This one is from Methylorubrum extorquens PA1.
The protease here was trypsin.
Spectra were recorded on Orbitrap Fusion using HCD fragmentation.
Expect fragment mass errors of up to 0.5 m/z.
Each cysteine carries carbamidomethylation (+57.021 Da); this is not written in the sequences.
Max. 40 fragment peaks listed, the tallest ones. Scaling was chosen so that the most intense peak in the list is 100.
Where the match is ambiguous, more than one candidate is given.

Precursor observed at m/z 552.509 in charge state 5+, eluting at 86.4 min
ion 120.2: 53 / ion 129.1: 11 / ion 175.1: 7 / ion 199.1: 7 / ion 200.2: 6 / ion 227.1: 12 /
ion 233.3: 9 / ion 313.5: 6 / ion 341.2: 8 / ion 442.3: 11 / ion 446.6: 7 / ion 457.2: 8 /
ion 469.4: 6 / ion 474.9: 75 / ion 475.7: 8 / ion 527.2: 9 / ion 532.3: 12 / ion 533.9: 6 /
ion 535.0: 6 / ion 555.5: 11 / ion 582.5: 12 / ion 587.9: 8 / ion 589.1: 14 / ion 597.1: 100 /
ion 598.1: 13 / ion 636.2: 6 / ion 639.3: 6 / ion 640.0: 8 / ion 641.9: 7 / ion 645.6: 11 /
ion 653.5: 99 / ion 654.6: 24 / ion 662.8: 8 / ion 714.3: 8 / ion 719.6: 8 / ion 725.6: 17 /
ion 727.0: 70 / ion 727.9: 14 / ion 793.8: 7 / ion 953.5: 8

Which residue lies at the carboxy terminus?
Arginine, symbol R.

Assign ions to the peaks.
120.2: imm. F; 175.1: y1; 442.3: b4; 474.9: y7 2+; 532.3: y8 2+ or y4-H2O; 555.5: b5; 597.1: y9 2+ or b11 2+; 653.5: y10 2+; 725.6: b7; 727.0: y11 2+

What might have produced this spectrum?
KAELLGIKPENIFIEDLREEFVR
Match confidence: 99%

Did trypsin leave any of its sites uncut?
Cleavage was missed after K1 and R18, for a total of 2.